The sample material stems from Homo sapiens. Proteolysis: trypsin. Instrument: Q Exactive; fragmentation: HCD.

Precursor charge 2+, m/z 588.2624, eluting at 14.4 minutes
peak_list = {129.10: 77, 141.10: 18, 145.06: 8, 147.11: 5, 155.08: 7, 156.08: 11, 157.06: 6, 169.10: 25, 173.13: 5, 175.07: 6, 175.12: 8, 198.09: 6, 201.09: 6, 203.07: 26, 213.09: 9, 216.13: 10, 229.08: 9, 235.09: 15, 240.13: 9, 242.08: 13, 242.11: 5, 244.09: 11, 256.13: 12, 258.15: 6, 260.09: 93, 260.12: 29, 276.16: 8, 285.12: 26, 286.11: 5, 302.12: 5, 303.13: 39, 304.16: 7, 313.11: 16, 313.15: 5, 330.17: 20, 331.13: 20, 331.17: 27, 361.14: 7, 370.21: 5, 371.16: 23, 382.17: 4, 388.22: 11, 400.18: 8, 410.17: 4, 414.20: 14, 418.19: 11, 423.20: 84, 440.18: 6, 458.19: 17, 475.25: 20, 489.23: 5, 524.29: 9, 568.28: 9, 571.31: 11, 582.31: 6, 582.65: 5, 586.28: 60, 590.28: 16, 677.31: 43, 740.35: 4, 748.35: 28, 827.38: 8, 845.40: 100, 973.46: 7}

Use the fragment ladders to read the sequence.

Neutral precursor mass: 1174.510 Da, from m/z 588.2624 at charge 2+.

y series from the C-terminal end, starting value H2O + H+ (19.018):
y 260.12: +241.10 = a gap, left open
y 388.22: +128.10 = K
y 475.25: +87.03 = S
y 590.28: +115.03 = D
y 677.31: +87.03 = S
y 748.35: +71.04 = A
y 845.40: +97.05 = P
y 973.46: +128.06 = a gap consistent with Q, or A + G
Step from the last y ion to MH+: 202.06 = a gap consistent with D + S

Reading from the N-terminal end, the b series starts at a proton (1.007):
b2 203.07: +202.06 = a gap consistent with A + M, or D + S
b3 260.09: +57.02 = G
b4 331.13: +71.04 = A

From these steps alone: <gap 202.06>GAPASDSK<gap 241.10>.

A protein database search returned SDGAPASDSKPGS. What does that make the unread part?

SD accounts for the 202.06 gap (calc. 202.059).
PGS accounts for the 241.10 gap (calc. 241.106).
Peptide mass: 1174.510 Da (calculated).

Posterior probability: 0.99
Matched peaks: y3 +PGS (260.12), y4 +K (388.22), y5 +S (475.25), y6 +D (590.28), y7 +S (677.31), y8 +A (748.35), y9 +P (845.40), y9²⁺ (423.20), y11 +GA (973.46), b2 +SD (203.07), b3 +G (260.09), b4 +A (331.13), y2-H2O (145.06), y3-H2O (242.11), y4-H2O (370.21), y9-H2O (827.38), y9-H2O²⁺ (414.20), b3-H2O (242.08), b4-H2O (313.11), b5-H2O (410.17), a2 (175.07), a4 (303.13), int AP-CO (141.10), int PG (155.08), int AP (169.10), int SK (216.13), int APA (240.13), int DGA (244.09), int PAS (256.13), int PASD (371.16), int SDSK (418.19), int PASDS (458.19), int PASDSK (586.28)